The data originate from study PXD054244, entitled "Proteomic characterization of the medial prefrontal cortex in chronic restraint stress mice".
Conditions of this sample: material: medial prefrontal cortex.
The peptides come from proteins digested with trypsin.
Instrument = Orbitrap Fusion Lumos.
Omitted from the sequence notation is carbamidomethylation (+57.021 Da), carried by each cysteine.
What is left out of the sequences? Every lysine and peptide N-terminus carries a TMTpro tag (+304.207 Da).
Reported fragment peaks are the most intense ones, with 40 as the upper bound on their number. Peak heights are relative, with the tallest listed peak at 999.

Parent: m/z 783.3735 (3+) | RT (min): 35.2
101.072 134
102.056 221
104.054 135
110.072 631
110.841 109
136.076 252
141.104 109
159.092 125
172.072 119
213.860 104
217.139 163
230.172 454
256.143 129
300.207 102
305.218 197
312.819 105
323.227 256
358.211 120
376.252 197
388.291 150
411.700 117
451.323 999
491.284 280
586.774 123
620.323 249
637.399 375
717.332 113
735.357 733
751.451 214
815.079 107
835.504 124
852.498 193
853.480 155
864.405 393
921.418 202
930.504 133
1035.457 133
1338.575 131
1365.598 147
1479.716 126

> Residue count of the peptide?
Residues: 15.

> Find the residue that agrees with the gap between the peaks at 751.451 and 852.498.
Observed 101.047, residue mass 101.048, matched to threonine (T).

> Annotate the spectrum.
y1 +K 451.323, y2 +W 637.399, y3 +N 751.451, y4 +T 852.498, b1 +A 376.252, b2 +D 491.284, b3 +E 620.323, b4 +D 735.357, b5 +E 864.405, b6 +G 921.418, b7 +N 1035.457, b10 +DSQ 1365.598, b4-H2O 717.332, int. GN 172.072, imm(Q) 101.072, imm(E) 102.056, imm(M) 104.054, imm(W) 159.092, cleaved tag 305.218

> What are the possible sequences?
ADEDEGNDSQMTNWK (confidence 0.99)

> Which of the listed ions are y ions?
y1, y2, y3 and y4.

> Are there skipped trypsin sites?
Zero missed sites.

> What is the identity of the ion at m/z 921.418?
m/z 921.418 represents b6, namely the first 6 residues (ADEDEG), charge 1+.